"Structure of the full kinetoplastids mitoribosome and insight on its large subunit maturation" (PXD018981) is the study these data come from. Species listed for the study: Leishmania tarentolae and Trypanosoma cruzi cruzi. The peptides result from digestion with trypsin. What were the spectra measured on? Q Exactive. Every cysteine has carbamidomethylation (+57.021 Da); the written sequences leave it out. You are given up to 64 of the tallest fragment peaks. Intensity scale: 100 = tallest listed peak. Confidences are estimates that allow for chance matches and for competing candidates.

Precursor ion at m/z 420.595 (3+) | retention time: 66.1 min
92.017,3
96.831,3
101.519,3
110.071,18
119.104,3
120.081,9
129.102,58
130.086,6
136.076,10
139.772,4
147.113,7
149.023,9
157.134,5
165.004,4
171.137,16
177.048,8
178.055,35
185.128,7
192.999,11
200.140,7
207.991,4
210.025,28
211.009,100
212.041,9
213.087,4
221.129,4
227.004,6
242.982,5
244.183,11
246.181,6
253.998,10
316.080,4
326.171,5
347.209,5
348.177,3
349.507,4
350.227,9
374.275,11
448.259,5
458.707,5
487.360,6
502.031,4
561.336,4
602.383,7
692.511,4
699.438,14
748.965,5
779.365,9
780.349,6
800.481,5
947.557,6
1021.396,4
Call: LAKFTPDIKVK
Conf.: high
Other candidates: n/a
PTMs: none
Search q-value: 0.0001
Observed mass: 1258.763 Da
Residues whose order the peaks leave open: L1-A2
Fragment annotation:
y1: 147.113
y2: 246.181
y3: 374.275
y4: 487.360
y4++: 244.183
y5: 602.383
y6: 699.438
y6++: 350.227
y7: 800.481
y8: 947.557
b2: 185.128
b5: 561.336
y1-H2O: 129.102
y1-NH3: 130.086
a2: 157.134
internal-PDI: 326.171
internal-AKF: 347.209
immonium F: 120.081